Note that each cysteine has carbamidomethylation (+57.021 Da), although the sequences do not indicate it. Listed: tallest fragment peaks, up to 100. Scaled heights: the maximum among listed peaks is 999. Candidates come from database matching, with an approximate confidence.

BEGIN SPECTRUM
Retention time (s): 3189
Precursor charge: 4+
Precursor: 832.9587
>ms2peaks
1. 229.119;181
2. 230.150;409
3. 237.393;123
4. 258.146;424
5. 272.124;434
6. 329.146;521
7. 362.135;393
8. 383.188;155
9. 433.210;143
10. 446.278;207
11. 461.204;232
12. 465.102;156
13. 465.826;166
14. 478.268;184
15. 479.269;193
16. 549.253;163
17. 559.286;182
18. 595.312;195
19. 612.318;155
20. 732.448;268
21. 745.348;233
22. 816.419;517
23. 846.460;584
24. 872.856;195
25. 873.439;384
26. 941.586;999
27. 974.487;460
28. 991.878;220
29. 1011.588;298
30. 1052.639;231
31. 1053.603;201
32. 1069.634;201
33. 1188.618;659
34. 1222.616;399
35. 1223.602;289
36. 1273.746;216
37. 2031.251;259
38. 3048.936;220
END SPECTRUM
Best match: KLSDTSTLVGDAVELQAVVEGFQPISVVWLK (prob. 60%)
Fragment annotation: 272.12 = internal VGD; 433.21 = internal VEGF; 446.28 = y3; 559.29 = b11^2+; 846.46 = b8; 941.59 = y8; 1069.63 = y9; 1188.62 = b12; 1273.75 = y11

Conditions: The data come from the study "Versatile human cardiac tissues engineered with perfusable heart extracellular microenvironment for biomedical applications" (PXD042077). The analysed material came from Sus scrofa domesticus. Recorded for this sample: material: decellularized heart extracellular matrix hydrogel. The digest was prepared with trypsin. Spectra from Q Exactive HF, fragmentation method HCD.